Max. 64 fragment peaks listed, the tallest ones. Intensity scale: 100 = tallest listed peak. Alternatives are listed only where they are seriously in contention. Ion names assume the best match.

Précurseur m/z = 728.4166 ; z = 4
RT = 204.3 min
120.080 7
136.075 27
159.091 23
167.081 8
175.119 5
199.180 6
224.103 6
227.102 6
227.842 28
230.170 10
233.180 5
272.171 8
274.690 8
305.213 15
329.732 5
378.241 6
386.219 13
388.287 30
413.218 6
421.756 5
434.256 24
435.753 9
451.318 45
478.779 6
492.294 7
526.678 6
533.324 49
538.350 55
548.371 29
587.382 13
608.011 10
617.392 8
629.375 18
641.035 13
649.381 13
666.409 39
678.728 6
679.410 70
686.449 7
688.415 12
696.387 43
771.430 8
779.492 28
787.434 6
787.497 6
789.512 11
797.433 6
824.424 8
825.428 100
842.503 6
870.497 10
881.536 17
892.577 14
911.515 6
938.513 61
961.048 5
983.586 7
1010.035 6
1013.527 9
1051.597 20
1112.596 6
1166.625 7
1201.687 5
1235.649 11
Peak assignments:
451.318	y1
538.350	y2
666.409	y3
779.492	y4
892.577	y5
789.512	y9^2
526.678	y9^3
434.256	b1
533.324	b2
696.387	b3
825.428	b4
938.513	b5
1051.597	b6
1166.625	b7
1010.035	b12^2
649.381	y3-NH3
881.536	y11-H3PO4^2
1235.649	b8-H3PO4
911.515	b11-H3PO4^2
961.048	b12-H3PO4^2
797.433	a4
587.382	int(PGK[+304.2071])
686.449	int(PGK[+304.2071]V)
136.075	imm Y
305.213	whole tag
Call: [+304.2071]-EVYELLDS[+79.9663]PGK[+304.2071]VLLQSK[+304.2071] - 99%
Monoisotopic mass: 2909.6337 Da
Precursor mass error: +1.2 ppm
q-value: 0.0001
Taxon: Homo sapiens

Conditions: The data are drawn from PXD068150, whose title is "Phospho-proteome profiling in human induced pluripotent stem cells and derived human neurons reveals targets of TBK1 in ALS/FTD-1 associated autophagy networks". The sample is from Homo sapiens. The study identifies TBK1 phosphorylation targets linked to ALS/FTD by comparing isogenic induced pluripotent stem cell lines with different TBK1 genotypes, both as proliferating stem cells and as induced excitatory neurons. Samples were multiplexed with TMTpro 18-plex labels and analysed by phosphoproteomics normalised to protein abundance. Conditions of this sample: method: TMTpro 18-plex, Orbitrap HCD MS2. Digestion protease: trypsin. Precursor fragmentation: HCD.